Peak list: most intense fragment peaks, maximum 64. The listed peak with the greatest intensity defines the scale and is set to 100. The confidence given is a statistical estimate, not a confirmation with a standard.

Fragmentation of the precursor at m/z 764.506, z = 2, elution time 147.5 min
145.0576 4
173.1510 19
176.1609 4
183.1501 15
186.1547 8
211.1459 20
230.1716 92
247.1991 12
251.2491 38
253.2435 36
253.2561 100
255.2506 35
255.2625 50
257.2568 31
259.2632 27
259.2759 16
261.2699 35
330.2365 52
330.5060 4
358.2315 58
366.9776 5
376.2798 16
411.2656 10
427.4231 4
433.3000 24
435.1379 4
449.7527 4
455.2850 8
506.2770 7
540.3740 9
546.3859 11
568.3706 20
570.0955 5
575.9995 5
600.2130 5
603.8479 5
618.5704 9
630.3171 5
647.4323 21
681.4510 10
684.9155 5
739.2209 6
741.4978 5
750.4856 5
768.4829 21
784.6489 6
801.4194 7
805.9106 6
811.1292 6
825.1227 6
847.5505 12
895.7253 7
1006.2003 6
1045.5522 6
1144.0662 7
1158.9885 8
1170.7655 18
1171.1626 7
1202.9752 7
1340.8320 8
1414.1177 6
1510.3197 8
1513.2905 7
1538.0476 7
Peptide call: (+229.16)-QPLLSLTLGK(+229.16), 0.99
Monoisotopic mass: 1526.9802 Da
Intensity explained: 37%
Bond coverage: 9 of 9
Organism: Mytilus galloprovincialis
Measured neutral mass: 1526.997 Da
Annotation:
376.2798 → y1
433.3000 → y2
546.3859 → y3
647.4323 → y4
847.5505 → y6
1170.7655 → y9
358.2315 → b1
455.2850 → b2
568.3706 → b3
681.4510 → b4
768.4829 → b5
750.4856 → b5-H2O
330.2365 → a1
540.3740 → a3
411.2656 → int(PLLS)
230.1716 → whole tag

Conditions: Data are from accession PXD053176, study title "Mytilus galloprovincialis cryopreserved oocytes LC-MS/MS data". Species: Mytilus galloprovincialis. Sample conditions: material: oocytes; multiplexed conditions: seawater control, DMSO 1.5 M, ethylene glycol 1.5 M, each cryoprotectant with flash freezing or monitored slow freezing; fraction: 8. The digesting enzyme was trypsin. Spectra from LTQ Orbitrap Elite.